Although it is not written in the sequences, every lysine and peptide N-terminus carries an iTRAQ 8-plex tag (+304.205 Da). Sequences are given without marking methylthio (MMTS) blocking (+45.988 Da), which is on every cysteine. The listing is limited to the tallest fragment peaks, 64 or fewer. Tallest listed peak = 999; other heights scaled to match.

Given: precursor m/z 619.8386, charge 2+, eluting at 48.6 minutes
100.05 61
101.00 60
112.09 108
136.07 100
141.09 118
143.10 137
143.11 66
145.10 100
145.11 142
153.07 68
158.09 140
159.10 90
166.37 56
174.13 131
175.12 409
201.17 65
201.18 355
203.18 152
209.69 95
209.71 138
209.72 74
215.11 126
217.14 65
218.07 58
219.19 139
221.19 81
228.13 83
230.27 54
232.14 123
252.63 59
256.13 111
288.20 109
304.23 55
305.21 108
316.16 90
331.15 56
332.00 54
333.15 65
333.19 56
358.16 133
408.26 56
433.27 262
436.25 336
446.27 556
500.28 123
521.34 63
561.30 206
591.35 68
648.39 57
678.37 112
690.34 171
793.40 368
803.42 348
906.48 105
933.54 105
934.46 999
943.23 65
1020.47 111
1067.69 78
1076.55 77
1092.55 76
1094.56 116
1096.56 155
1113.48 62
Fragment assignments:
mz,ion
112.09,immonium R-17
158.09,y1-17
175.12,y1
215.11,y2-17
232.14,y2
305.21,tag ion
316.16,y3-17
333.19,y3
358.16,int(IED)
408.26,a1
436.25,b1
446.27,y4
521.34,a2
561.30,y5
678.37,b3
690.34,y6
793.40,b4
803.42,y7
906.48,b5
Proposed peptide: MIEDLTGR (very high)
Modified residues: only the fixed ones; Chemical formula: C45[13C]7H91N14[15N]O17S; Calculated monoisotopic mass: 1237.6643 Da; Matched intensity: 40%; Backbone bonds with an ion: 7 of 7; Residues the ladder does not order: none

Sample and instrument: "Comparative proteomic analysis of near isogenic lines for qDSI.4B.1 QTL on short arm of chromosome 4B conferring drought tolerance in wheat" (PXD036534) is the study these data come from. The sample was prepared from Triticum aestivum. Sample conditions: strain: near-isogenic line pair qDSI.4B.1-8; material: flag leaf; time: 7 days after anthesis; fraction: 8. The enzyme used for digestion was trypsin. Source instrument: Q Exactive HF.